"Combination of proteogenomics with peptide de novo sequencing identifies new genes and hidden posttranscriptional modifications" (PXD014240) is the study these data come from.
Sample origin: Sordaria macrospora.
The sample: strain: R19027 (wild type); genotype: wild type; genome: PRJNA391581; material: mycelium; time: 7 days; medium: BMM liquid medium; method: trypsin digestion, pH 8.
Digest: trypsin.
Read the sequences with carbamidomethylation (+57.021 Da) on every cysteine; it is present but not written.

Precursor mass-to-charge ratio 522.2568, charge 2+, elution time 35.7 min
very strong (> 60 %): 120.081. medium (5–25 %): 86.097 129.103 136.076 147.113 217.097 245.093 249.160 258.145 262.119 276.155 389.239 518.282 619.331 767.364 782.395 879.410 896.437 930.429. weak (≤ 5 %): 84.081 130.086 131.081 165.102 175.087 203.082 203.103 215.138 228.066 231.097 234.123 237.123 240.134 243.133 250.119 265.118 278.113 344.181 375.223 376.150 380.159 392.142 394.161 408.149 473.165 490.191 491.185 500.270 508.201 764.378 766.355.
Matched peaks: 120.081 = imm. F | 782.395 = y6 | 86.097 = imm. L/I | 262.119 = b2 | 136.076 = imm. Y | 619.331 = y5 | 245.093 = b2-NH3 | 896.437 = y7 | 276.155 = y2 | 147.113 = y1 | 258.145 = y2-H2O | 389.239 = y3 | 879.410 = y7-NH3 | 518.282 = y4 | 129.103 = y1-H2O | 130.086 = y1-NH3 | 234.123 = a2 | 394.161 = int(YTE) | 231.097 = int(TE) | 376.150 = int(YTE-H2O) | 84.081 = imm. K-NH3 | 500.270 = y4-H2O | 344.181 = int(TEL) | 243.133 = int(EL) | 278.113 = int(NY) | 203.103 = int(TE-CO) | 265.118 = int(YT) | 764.378 = y6-H2O | 237.123 = int(YT-CO) | 250.119 = int(NY-CO) | 215.138 = int(EL-CO) | 508.201 = int(NYTE)
Leading candidate: FNYTELEK
ID confidence: high
Could also be: none
Elemental formula: C48H70N10O16; Calculated mass: 1042.4971 Da; From protein: UBC core domain-containing protein (SMACR_04345, A0A8S9A0L8); Position in protein: 269-276; Species: Sordaria macrospora; Observed mass: 1042.499 Da